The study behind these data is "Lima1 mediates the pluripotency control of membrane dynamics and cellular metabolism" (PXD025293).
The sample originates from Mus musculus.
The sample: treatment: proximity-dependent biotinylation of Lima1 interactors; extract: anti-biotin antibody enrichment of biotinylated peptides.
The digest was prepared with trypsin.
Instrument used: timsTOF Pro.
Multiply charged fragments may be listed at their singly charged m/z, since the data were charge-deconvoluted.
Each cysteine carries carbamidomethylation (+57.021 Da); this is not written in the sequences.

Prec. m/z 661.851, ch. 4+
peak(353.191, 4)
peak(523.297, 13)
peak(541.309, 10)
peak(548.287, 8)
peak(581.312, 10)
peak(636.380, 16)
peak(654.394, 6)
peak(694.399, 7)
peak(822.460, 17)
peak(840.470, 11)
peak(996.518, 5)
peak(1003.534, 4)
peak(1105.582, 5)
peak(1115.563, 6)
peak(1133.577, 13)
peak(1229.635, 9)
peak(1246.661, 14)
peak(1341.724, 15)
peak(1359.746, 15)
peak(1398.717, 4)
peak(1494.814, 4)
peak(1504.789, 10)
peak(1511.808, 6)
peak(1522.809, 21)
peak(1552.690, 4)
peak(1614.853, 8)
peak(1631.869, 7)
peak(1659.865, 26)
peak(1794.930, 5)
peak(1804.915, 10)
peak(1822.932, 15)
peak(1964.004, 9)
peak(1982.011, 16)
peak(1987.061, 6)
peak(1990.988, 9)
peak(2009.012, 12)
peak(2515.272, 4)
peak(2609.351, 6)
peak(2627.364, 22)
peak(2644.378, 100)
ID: RPNVNLTSNHLLYHYWIAVS[Dehydrated]HK [favoured, 70%]
Peak assignments:
peak(353.191, 4) (y3)
peak(523.297, 13) (y5)
peak(541.309, 10) (unassigned)
peak(548.287, 8) (unassigned)
peak(581.312, 10) (b5)
peak(636.380, 16) (y6)
peak(654.394, 6) (unassigned)
peak(694.399, 7) (b6)
peak(822.460, 17) (y7)
peak(840.470, 11) (unassigned)
peak(996.518, 5) (b9)
peak(1003.534, 4) (unassigned)
peak(1105.582, 5) (a10)
peak(1115.563, 6) (b10-18)
peak(1133.577, 13) (b10)
peak(1229.635, 9) (b11-17)
peak(1246.661, 14) (b11)
peak(1341.724, 15) (b12-18)
peak(1359.746, 15) (b12)
peak(1398.717, 4) (y11)
peak(1494.814, 4) (a13)
peak(1504.789, 10) (b13-18)
peak(1511.808, 6) (y12)
peak(1522.809, 21) (b13)
peak(1552.690, 4) (unassigned)
peak(1614.853, 8) (unassigned)
peak(1631.869, 7) (a14)
peak(1659.865, 26) (b14)
peak(1794.930, 5) (a15)
peak(1804.915, 10) (b15-18)
peak(1822.932, 15) (b15)
peak(1964.004, 9) (unassigned)
peak(1982.011, 16) (unassigned)
peak(1987.061, 6) (unassigned)
peak(1990.988, 9) (b16-18)
peak(2009.012, 12) (b16)
peak(2515.272, 4) (unassigned)
peak(2609.351, 6) (unassigned)
peak(2627.364, 22) (unassigned)
peak(2644.378, 100) (precursor)